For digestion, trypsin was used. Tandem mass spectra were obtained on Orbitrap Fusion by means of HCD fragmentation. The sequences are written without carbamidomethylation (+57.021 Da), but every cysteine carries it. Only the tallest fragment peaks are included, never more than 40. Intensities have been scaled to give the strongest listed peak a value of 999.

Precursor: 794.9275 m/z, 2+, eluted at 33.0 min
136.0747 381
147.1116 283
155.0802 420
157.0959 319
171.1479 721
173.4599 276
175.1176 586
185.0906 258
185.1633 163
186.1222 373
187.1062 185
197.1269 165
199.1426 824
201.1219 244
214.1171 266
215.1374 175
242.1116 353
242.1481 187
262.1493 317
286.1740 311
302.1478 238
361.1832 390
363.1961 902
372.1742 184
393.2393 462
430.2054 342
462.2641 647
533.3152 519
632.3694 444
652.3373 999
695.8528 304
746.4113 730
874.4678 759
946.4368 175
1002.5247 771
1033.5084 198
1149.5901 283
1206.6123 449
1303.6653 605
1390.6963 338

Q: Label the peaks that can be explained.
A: int. PG (155.0802), int. SP-CO (157.0959), a2 (171.1479), y1 (175.1176), int. SP (185.0906), int. VS (187.1062), b2 (199.1426), int. VT (201.1219), int. SPG (242.1116), y2 (262.1493), b3 (286.1740), int. PGF (302.1478), y3 (363.1961), int. PGFQ (430.2054), y4 (462.2641), y6 (632.3694), y12^2 (652.3373), y13^2 (695.8528), y7 (746.4113), y8 (874.4678), y9 (1002.5247), y10 (1149.5901), y11 (1206.6123), y12 (1303.6653), y13 (1390.6963)

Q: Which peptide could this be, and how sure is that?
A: VVSPGFQQNGIVTSR
Reliability: 99%
Competing matches: none close

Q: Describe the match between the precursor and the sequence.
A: The error is +2.2 ppm relative to the theoretical m/z of 794.9257.